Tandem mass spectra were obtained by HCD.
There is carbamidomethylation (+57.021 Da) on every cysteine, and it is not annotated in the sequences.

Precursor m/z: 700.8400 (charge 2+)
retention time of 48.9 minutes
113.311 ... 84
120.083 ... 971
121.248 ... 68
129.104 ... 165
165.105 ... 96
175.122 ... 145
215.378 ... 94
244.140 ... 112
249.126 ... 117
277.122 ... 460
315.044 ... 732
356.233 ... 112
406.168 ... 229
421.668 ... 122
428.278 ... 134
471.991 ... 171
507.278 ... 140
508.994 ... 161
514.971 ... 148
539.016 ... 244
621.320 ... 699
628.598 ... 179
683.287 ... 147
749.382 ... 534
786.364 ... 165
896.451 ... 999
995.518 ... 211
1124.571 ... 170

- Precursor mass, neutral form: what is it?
  The value is 1399.665 Da, the product of (m/z − 1.00728) and 2.

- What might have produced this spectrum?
  FEEVFQNANFR, confident, 99%

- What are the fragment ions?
  896.451 y7 | 120.083 F immonium | 621.320 y5 | 749.382 y6 | 277.122 b2 | 406.168 b3 | 995.518 y8 | 1124.571 y9 | 175.122 y1 | 507.278 y4 | 249.126 a2

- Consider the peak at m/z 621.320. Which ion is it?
  Identity of m/z 621.320: y5 - the last 5 residues (NANFR), charge 1+.

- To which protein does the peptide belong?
  Replication protein A 70 kDa DNA-binding subunit (RPA1, P27694), residues 558 to 568.